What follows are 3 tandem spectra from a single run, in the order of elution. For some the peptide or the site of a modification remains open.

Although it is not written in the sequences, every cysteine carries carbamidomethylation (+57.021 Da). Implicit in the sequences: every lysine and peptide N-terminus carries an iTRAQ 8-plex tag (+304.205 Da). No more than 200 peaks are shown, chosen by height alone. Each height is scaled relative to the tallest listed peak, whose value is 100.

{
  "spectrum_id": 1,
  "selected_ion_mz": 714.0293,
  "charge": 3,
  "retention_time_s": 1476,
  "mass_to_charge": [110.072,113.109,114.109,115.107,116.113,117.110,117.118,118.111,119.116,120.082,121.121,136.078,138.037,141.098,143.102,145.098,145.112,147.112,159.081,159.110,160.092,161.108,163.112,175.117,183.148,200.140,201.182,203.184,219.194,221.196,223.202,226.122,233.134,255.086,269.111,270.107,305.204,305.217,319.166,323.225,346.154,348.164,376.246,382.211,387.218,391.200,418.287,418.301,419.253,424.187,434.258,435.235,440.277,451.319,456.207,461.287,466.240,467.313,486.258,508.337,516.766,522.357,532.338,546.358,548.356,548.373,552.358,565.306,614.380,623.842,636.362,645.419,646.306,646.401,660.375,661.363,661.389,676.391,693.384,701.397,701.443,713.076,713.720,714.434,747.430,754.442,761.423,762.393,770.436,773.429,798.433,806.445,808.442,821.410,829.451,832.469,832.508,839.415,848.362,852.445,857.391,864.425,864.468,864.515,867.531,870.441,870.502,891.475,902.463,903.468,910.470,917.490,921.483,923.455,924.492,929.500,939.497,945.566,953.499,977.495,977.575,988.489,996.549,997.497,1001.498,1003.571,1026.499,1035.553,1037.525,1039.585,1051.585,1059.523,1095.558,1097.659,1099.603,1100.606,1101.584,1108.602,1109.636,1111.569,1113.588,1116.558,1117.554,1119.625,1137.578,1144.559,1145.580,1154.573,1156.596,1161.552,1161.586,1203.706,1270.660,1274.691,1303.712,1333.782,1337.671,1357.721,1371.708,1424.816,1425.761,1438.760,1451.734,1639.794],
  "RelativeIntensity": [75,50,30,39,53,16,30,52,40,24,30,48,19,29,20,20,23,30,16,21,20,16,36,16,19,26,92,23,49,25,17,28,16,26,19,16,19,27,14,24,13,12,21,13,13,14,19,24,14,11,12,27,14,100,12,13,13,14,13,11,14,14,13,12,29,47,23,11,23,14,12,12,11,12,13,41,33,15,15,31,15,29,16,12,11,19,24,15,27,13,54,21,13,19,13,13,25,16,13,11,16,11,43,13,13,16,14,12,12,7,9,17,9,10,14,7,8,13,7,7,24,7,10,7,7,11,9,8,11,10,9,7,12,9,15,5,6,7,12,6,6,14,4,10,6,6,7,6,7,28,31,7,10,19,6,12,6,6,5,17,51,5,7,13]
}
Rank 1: none found

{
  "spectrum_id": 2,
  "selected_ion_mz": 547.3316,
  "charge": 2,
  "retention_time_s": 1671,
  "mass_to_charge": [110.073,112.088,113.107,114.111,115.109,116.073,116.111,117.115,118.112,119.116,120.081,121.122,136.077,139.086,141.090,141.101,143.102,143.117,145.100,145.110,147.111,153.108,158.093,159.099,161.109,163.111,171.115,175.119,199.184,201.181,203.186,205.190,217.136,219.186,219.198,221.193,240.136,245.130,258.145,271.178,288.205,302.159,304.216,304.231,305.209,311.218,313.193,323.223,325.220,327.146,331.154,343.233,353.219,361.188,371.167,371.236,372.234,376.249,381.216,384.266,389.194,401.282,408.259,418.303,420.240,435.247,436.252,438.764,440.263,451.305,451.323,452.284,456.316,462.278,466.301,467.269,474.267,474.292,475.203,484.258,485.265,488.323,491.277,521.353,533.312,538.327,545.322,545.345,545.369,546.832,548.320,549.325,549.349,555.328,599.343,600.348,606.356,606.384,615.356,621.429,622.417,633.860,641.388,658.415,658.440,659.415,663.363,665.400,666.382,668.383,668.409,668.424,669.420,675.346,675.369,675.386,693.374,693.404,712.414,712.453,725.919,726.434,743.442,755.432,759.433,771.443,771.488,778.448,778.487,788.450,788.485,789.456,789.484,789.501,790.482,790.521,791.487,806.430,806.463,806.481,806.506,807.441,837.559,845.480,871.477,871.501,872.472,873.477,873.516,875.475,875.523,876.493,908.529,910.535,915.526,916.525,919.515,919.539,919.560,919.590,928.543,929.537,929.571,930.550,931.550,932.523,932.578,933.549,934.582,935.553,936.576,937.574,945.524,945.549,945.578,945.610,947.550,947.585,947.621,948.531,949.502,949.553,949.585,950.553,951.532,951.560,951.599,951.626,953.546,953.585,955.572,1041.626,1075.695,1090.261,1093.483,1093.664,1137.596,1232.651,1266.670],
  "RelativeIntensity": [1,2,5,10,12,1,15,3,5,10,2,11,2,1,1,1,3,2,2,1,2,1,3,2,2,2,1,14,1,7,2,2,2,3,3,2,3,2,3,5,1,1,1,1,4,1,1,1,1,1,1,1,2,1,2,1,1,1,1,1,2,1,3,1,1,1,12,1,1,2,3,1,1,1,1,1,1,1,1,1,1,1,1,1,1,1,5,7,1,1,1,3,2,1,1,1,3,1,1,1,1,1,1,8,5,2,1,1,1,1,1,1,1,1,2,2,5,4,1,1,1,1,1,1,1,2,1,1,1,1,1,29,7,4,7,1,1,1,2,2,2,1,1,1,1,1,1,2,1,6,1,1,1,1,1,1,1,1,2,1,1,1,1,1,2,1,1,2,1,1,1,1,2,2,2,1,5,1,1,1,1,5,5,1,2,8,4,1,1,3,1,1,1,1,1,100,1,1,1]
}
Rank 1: MLGSLIR
Confidence in the match: very likely, 85%
Not ruled out: none found
Ions assigned:
m/z 175.119: y1
m/z 288.205: y2
m/z 401.282: y3
m/z 488.323: y4
m/z 545.345: y5
m/z 658.415: y6
m/z 436.252: b1
m/z 549.349: b2
m/z 606.356: b3
m/z 693.404: b4
m/z 806.481: b5
m/z 919.560: b6
m/z 158.093: y1-NH3
m/z 271.178: y2-NH3
m/z 384.266: y3-NH3
m/z 641.388: y6-NH3
m/z 675.386: b4-H2O
m/z 408.259: a1
m/z 521.353: a2
m/z 665.400: a4
m/z 778.487: a5
m/z 538.327: precursor-H2O++
m/z 112.088: immonium R-NH3
m/z 113.107: reporter
m/z 114.111: reporter
m/z 115.109: reporter
m/z 116.111: reporter
m/z 117.115: reporter
m/z 118.112: reporter
m/z 119.116: reporter
m/z 121.122: reporter
m/z 659.415: y6 iso1

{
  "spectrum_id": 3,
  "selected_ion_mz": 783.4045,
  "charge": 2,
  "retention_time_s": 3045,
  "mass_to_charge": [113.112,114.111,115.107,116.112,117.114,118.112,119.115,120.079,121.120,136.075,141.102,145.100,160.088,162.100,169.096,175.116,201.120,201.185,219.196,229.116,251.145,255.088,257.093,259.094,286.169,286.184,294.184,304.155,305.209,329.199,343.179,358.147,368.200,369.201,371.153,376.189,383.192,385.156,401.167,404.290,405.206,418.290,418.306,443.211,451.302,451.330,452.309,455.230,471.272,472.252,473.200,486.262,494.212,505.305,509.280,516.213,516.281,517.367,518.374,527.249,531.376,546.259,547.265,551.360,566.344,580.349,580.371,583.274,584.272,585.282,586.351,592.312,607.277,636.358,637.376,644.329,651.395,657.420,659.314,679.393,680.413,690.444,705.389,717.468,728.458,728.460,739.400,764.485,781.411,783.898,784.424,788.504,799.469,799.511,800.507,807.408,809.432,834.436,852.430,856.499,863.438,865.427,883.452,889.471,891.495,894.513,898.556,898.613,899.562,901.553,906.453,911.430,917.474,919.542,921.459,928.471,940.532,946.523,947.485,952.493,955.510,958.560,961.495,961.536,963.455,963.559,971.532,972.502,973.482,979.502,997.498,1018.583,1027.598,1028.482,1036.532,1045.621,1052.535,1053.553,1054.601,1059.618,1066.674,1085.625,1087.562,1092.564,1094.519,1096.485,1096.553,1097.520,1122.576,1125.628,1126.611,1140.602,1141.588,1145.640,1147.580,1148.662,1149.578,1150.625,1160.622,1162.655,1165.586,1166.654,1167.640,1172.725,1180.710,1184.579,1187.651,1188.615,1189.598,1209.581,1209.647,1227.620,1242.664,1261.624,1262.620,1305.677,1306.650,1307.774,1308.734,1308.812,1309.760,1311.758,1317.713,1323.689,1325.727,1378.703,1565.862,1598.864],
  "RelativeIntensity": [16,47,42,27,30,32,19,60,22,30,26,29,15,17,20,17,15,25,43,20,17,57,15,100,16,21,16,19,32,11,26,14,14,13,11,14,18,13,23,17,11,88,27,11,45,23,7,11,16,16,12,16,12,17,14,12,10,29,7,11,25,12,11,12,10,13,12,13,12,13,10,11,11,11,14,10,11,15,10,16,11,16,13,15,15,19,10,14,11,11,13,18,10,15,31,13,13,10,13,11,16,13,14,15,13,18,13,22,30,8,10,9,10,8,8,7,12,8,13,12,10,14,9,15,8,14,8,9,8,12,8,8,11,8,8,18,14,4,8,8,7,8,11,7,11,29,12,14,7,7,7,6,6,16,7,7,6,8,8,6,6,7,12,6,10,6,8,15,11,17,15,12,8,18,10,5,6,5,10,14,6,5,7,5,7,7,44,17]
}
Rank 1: none found

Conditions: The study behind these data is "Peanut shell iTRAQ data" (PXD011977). Species sampled: Arachis hypogaea. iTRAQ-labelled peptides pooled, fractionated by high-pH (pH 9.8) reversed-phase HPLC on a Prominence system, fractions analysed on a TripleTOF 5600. Sample conditions: run type: fraction series; material: shell; extract: high-pH reversed-phase peptide fraction; itraq channels: mixed treatment conditions. Enzymatic digestion was performed using trypsin. Data acquired on TripleTOF 5600.